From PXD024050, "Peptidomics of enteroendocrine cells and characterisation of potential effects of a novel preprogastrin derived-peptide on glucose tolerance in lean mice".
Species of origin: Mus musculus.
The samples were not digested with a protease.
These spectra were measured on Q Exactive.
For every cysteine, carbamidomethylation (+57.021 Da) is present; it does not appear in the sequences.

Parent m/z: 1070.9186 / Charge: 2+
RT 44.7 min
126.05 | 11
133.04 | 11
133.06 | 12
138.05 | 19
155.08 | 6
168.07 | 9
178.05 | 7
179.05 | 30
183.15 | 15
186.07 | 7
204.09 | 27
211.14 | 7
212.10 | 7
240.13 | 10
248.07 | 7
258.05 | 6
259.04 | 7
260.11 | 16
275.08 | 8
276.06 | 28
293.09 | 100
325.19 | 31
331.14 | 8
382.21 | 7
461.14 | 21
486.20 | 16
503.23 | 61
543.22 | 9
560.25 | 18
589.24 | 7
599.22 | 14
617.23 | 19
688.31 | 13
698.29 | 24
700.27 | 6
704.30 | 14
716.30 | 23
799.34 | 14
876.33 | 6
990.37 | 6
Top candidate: VCAGGDGVTSSCNGDSGGPLNC
Assignment confidence: highly likely, 90%
Elemental formula: C80H129N27O36S3 | Calculated mass: 2139.8256 Da | Precursor error: -1.4 ppm | Protein match: Chymotrypsin-like elastase family member 2A (Cela2a, P05208) | Protein positions: 203-224 | Species: Mus musculus | Precursor neutral mass: 2139.823 Da
Fragment annotation:
- 133.04: immonium C(cam)
- 155.08: GP internal
- 179.05: y1+
- 183.15: PL-CO internal
- 211.14: PL internal
- 212.10: GGP internal
- 248.07: SC internal
- 260.11: b2+
- 275.08: y2-H2O+
- 276.06: y2-NH3+
- 293.09: y2+
- 325.19: PLN internal
- 331.14: b3+
- 382.21: GPLN internal
- 486.20: y4-NH3+
- 503.23: y4+
- 543.22: y5-NH3+
- 560.25: y5+
- 589.24: a7+
- 599.22: b7-H2O+
- 617.23: b7+
- 688.31: a8+
- 698.29: b8-H2O+
- 704.30: y7+
- 716.30: b8+
- 799.34: b9-H2O+